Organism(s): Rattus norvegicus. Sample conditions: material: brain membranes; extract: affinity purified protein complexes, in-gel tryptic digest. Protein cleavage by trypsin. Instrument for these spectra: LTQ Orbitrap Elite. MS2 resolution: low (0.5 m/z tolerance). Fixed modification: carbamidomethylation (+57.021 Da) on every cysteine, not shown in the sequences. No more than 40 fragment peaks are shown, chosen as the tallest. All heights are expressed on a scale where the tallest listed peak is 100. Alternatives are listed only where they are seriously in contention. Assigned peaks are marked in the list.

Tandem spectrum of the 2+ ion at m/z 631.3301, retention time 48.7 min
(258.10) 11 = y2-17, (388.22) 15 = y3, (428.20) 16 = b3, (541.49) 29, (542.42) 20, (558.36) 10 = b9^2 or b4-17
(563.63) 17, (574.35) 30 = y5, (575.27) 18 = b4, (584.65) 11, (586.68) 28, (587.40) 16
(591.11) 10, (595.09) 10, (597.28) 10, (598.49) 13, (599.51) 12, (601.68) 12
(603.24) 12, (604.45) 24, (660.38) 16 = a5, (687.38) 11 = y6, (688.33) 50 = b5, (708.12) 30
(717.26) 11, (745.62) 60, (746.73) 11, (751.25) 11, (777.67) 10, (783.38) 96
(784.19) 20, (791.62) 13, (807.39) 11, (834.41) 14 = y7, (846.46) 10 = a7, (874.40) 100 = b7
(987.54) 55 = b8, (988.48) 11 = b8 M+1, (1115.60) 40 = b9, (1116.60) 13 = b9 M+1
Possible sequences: {"[+27.9949]-RNEFLGELQK": "75%"}
Neutral mass: 1260.646 Da